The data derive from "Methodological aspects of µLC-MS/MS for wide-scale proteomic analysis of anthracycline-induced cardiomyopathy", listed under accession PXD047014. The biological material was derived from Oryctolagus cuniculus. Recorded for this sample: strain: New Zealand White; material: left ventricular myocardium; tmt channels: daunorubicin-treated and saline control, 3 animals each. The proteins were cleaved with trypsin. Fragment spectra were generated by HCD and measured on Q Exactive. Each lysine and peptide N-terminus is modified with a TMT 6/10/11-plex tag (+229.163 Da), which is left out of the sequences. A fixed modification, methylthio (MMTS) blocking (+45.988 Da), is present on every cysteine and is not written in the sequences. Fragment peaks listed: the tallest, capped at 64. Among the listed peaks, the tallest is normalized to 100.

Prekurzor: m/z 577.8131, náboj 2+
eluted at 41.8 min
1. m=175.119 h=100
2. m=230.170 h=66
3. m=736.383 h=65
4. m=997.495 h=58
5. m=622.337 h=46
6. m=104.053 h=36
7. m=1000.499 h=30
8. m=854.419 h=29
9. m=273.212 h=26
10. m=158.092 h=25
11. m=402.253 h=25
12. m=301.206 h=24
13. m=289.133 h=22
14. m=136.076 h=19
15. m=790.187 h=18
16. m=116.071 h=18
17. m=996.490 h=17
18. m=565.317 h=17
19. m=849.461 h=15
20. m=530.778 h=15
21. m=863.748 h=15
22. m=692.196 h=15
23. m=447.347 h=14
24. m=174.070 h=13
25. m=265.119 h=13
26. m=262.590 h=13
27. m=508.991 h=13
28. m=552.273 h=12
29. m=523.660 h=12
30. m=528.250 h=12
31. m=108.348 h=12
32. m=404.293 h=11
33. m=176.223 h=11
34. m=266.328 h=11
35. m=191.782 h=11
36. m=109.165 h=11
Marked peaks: 175.119 y1 | 854.419 y7 | 301.206 b1 | 402.253 b2 | 565.317 b3 | 622.337 b4 | 736.383 b5 | 849.461 b6 | 158.092 y1-NH3 | 289.133 y2-NH3 | 273.212 a1 | 265.119 TY internal | 104.053 imm. M | 136.076 imm. Y | 230.170 cleaved tag
Shortlist:
1) ATYGNIMR | confident
PTMs: only the fixed ones | Intensity explained: 61% | Bond coverage: 7 of 7 | From protein: Laminin subunit alpha-2 (LAMA2, G1SX80) | Position in protein: 1347-1354 | Species: Oryctolagus cuniculus | Observed mass: 1153.612 Da